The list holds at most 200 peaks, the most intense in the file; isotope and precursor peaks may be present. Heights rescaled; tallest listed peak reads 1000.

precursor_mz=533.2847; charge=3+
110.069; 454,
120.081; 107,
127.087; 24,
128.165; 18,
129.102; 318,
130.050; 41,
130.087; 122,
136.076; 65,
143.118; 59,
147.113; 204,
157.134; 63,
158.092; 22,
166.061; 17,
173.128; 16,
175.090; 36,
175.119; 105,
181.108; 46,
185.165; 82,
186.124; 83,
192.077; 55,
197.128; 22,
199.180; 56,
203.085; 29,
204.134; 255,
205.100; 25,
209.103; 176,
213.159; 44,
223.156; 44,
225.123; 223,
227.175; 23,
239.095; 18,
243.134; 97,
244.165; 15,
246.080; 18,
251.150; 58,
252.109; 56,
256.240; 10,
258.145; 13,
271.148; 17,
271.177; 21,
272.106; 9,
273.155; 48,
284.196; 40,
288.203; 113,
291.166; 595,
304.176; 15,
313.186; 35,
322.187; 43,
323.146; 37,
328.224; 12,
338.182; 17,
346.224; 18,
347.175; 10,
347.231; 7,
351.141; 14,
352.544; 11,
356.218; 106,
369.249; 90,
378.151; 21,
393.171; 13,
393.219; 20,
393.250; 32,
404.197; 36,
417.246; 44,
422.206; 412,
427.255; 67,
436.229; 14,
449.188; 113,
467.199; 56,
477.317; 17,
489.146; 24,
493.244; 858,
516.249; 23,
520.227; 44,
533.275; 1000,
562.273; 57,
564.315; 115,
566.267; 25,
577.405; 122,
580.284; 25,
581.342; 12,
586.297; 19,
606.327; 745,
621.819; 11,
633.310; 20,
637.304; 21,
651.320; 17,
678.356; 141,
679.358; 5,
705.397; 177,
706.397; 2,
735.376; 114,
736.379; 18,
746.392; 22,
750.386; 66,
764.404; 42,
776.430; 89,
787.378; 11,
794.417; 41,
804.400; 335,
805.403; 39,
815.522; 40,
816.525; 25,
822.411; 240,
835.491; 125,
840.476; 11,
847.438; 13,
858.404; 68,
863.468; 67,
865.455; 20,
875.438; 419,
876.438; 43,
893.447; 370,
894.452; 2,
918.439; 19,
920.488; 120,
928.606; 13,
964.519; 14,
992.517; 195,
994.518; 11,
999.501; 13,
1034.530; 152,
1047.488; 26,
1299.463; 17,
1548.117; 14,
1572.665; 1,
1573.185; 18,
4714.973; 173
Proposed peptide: (+42.01)-SILAHNGSAVIAMSGK
Match confidence: 99%
Could also be: none found
Chemical formula: C68H116N20O22S | Calculated mass: 1596.8294 Da | Share of listed intensity explained: 69% | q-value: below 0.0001 | Taxon: Schistosoma mansoni | Measured neutral mass: 1596.832 Da
Ion assignments: {"110.069": "Imm-H", "129.102": "y1-H2O+", "130.050": "b1+", "130.087": "y1-NH3+", "147.113": "y1+", "175.090": "int AM-CO", "181.108": "int AH-CO", "185.165": "int VI-CO", "186.124": "y2-H2O+", "199.180": "int IL-CO", "203.085": "int AM", "204.134": "y2+", "209.103": "int AH", "213.159": "int VI", "225.123": "b2-H2O+", "227.175": "int IL", "243.134": "b2+", "252.109": "int HN", "258.145": "int SAV", "273.155": "y3-H2O+", "284.196": "int AVI", "291.166": "y3+", "322.187": "int LAH", "323.146": "int AHN", "328.224": "a3+", "356.218": "b3+", "404.197": "y4-H2O+", "422.206": "y4+", "427.255": "b4+", "436.229": "int LAHN", "493.244": "y5+", "564.315": "b5+", "586.297": "y12++", "606.327": "y6+", "621.819": "y13++", "678.356": "b6+", "679.358": "b6+ M+1", "705.397": "y7+", "706.397": "y7+ M+1", "735.376": "b7+", "736.379": "b7+ M+1", "776.430": "y8+", "794.417": "a8+", "804.400": "b8-H2O+", "805.403": "b8-H2O+ M+1", "822.411": "b8+", "863.468": "y9+", "865.455": "a9+", "875.438": "b9-H2O+", "876.438": "b9-H2O+ M+1", "893.447": "b9+", "894.452": "b9+ M+1", "920.488": "y10+", "964.519": "a10+", "992.517": "b10+", "1034.530": "y11+"}

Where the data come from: The biological source of the sample is Schistosoma mansoni. Sample conditions: material: esophageal fragment; time: adult, 45 days after mouse infection. The protease used was trypsin.